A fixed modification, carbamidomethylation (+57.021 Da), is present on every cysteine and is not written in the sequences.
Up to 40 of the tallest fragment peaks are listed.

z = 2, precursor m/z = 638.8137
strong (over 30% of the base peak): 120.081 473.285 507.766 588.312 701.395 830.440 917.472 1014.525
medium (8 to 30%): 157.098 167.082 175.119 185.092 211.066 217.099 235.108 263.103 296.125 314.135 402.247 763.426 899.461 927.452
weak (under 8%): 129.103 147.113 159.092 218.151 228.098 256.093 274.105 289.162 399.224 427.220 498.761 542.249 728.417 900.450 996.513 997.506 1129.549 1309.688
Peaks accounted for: 175.119 y1, 289.162 y2, 402.247 y3, 473.285 y4, 588.312 y5, 701.395 y6, 830.440 y7, 917.472 y8, 1014.525 y9, 507.766 y9++, 1129.549 y10, 263.103 b2, 899.461 y8-H2O, 900.450 y8-NH3, 996.513 y9-H2O, 997.506 y9-NH3, 498.761 y9-H2O++, 235.108 a2, 157.098 int PS-CO, 167.082 int PS-H2O, 185.092 int PS, 296.125 int PSE-H2O, 314.135 int PSE, 427.220 int PSEL, 542.249 int PSELD, 120.081 imm. F
Peptide call: FDPSELDALNR (prob. 0.99)
Mods: none
Elemental formula: C55H85N15O20
Theoretical neutral mass: 1275.6095 Da
Cleavages seen: 10 of 10
Protein: Glutamate--tRNA ligase 1 (gltX1, Q57DB3)
Residues the ladder does not order: none

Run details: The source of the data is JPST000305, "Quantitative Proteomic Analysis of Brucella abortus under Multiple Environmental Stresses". This sample is of Brucella abortus origin. Sample conditions: strain: 104-M; material: cells. The protease used was trypsin. Instrument: Q Exactive.